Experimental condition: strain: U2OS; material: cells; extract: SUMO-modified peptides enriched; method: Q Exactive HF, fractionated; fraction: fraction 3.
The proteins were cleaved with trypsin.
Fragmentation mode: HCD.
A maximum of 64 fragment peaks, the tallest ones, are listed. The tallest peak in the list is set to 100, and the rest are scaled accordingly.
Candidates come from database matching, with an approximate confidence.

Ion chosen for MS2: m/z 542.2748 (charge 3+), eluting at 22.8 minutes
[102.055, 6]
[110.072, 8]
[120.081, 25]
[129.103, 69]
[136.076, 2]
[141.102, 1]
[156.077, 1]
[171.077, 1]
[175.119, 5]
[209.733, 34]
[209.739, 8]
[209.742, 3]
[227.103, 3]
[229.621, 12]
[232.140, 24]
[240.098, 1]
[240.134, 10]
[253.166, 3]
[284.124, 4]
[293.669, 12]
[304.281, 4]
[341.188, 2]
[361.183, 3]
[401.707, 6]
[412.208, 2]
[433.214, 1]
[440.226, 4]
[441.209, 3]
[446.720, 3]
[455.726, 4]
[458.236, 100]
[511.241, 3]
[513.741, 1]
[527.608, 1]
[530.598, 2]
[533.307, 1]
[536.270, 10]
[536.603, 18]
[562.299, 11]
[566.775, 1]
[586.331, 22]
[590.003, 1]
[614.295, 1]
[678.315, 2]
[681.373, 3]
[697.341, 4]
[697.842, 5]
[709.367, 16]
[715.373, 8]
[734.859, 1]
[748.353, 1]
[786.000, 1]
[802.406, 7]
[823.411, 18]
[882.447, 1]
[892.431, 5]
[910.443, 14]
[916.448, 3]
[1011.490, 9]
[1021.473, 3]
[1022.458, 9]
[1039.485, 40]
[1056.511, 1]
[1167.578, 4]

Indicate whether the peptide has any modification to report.
No, none to report.

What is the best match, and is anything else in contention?
LREYFNSEKPEGR - 99%

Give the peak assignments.
ion	m/z
immonium E	102.055
immonium F	120.081
immonium Y	136.076
y1	175.119
internal PE	227.103
y4^2	229.621
y2	232.140
b2-NH3	253.166
internal PEG	284.124
y5^2	293.669
y3	361.183
y7^2	401.707
b6^2	412.208
y4-H2O	440.226
y4-NH3	441.209
b7-H2O^2	446.720
b7^2	455.726
y4	458.236
b8-H2O^2	511.241
precursor-H2O^3	536.270
precursor-NH3^3	536.603
b4	562.299
y5	586.331
y11^2	678.315
a5	681.373
b11^2	697.341
b11^2 13C	697.842
b5	709.367
y6	715.373
y7	802.406
b6	823.411
a7	882.447
b7-H2O	892.431
b7	910.443
y8	916.448
a8	1011.490
b8-H2O	1021.473
b8-NH3	1022.458
b8	1039.485
b9	1167.578

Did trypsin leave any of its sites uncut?
No cut occurred after R2, so the count is 1.

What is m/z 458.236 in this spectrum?
That's y4 at m/z 458.236, in other words the last 4 residues (PEGR), charge 1+.

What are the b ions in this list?
b4, b5, b6, b7, b8, b9 and b11.

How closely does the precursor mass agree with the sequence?
Error in ppm: +1.3 (calculated m/z 542.2741).